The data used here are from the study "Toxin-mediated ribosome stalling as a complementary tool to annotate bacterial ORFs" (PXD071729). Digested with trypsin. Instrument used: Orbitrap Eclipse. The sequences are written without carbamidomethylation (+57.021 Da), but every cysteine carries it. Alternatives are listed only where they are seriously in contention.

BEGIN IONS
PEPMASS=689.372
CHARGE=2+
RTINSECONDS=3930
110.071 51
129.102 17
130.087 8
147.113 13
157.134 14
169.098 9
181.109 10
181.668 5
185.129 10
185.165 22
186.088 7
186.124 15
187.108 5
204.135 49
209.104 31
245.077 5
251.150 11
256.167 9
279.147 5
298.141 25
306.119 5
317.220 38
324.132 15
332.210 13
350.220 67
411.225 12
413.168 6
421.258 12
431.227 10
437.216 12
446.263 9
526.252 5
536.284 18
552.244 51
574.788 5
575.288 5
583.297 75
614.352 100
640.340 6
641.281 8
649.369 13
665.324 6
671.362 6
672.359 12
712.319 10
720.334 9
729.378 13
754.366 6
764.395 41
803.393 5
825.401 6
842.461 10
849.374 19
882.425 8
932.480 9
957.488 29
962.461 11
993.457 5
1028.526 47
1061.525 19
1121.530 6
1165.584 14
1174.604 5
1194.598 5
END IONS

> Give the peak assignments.
ion	m/z
y6+	614.352
y11++	583.297
b3+	350.220
imm. H	110.071
y2+	204.135
y10+	1028.526
b7+	764.395
y3+	317.220
internal HA	209.104
y9+	957.488
internal PAE	298.141
a2+	185.165
b10+	1061.525
b5+	536.284
y1-H2O+	129.102
internal HAD	324.132
y2-H2O+	186.124
y11+	1165.584
b6+	649.369
y7+	729.378
y1+	147.113
b3-H2O+	332.210
b4+	421.258
internal IHAD	437.216
internal PAEI	411.225
internal IH	251.150
y8+	842.461
b8++	431.227
internal HA-CO	181.109
y4+	446.263
b9+	932.480
internal PA	169.098
y1-NH3+	130.087
internal DPAE	413.168
y11-NH3++ M+1	575.288
b11+	1174.604
y11-NH3++	574.788
y2-NH3+	187.108

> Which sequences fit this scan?
VIHADIDPAEIGK
Conf.: 99%

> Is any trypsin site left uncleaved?
Missed sites: 0.

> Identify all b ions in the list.
b3, b4, b5, b6, b7, b8, b9, b10 and b11.